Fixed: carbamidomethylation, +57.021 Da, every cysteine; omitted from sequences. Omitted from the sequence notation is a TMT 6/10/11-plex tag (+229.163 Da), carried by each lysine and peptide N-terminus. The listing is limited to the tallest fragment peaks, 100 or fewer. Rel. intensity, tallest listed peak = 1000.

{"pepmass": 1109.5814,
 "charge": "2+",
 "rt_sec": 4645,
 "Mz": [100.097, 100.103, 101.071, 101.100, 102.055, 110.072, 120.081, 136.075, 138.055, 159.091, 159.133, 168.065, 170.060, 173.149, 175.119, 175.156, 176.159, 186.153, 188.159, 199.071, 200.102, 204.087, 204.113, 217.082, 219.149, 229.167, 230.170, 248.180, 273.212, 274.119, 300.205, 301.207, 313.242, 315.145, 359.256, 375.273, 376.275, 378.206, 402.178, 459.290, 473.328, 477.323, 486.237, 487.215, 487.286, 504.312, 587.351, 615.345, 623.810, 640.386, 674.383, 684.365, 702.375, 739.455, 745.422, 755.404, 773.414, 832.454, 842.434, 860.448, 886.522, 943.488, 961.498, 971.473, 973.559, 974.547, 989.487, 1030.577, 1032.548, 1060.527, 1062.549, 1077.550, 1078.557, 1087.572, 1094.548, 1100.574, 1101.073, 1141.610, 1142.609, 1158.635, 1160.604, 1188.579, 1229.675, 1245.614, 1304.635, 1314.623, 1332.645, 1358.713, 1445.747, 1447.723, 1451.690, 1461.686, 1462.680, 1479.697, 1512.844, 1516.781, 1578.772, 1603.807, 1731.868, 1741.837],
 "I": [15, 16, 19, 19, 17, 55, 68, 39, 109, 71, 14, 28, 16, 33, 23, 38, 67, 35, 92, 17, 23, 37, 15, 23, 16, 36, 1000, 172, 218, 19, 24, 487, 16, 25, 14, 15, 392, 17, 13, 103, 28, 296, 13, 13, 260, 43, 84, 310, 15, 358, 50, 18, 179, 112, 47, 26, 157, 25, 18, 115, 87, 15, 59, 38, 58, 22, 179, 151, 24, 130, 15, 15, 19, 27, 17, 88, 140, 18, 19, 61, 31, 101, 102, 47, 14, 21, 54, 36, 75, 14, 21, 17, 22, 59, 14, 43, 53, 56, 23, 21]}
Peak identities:
| m/z | ion |
|---|---|
| 376.275 | y1 +K |
| 477.323 | y2 +T |
| 640.386 | y3 +Y |
| 739.455 | y4 +V |
| 886.522 | y5 +F |
| 973.559 | y6 +S |
| 1030.577 | y7 +G |
| 1158.635 | y8 +Q |
| 1229.675 | y9 +A |
| 1358.713 | y10 +E |
| 1445.747 | y11 +S |
| 1516.781 | y12 +A |
| 1603.807 | y13 +S |
| 1731.868 | y14 +Q |
| 301.207 | b1 +A |
| 487.286 | b2 +W |
| 615.345 | b3 +Q |
| 702.375 | b4 +S |
| 773.414 | b5 +A |
| 860.448 | b6 +S |
| 989.487 | b7 +E |
| 1060.527 | b8 +A |
| 1188.579 | b9 +Q |
| 1245.614 | b10 +G |
| 1332.645 | b11 +S |
| 1479.697 | b12 +F |
| 1578.772 | b13 +V |
| 1741.837 | b14 +Y |
| 1141.610 | y8-NH3 |
| 684.365 | b4-H2O |
| 755.404 | b5-H2O |
| 842.434 | b6-H2O |
| 971.473 | b7-H2O |
| 1314.623 | b11-H2O |
| 1461.686 | b12-H2O |
| 1462.680 | b12-NH3 |
| 273.212 | a1 |
| 459.290 | a2 |
| 587.351 | a3 |
| 674.383 | a4 |
| 745.422 | a5 |
| 832.454 | a6 |
| 961.498 | a7 |
| 1304.635 | a11 |
| 1100.574 | precursor-H2O 2+ |
| 1101.073 | precursor-NH3 2+ |
| 199.071 | SE-H2O internal |
| 200.102 | AQ internal |
| 217.082 | SE internal |
| 315.145 | WQ internal |
| 402.178 | WQS internal |
| 101.071 | immonium Q |
| 102.055 | immonium E |
| 120.081 | immonium F |
| 136.075 | immonium Y |
| 159.091 | immonium W |
| 230.170 | intact tag |
| 1142.609 | y8-NH3 iso1 |
Proposed peptides: {"AWQSASEAQGSFVYTK": "almost certain, 99%"}
PTMs: only the fixed ones
Precursor error: +0.5 ppm
Explained intensity: 83%
Backbone bonds with an ion: 15 of 15
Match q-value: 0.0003
Neutral mass: 2217.148 Da
Residues the ladder does not order: none

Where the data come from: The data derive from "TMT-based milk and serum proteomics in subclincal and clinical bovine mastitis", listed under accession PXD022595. Sample from Bos taurus. Sample details: material: serum. Digestion protease: trypsin. MS used: Q Exactive.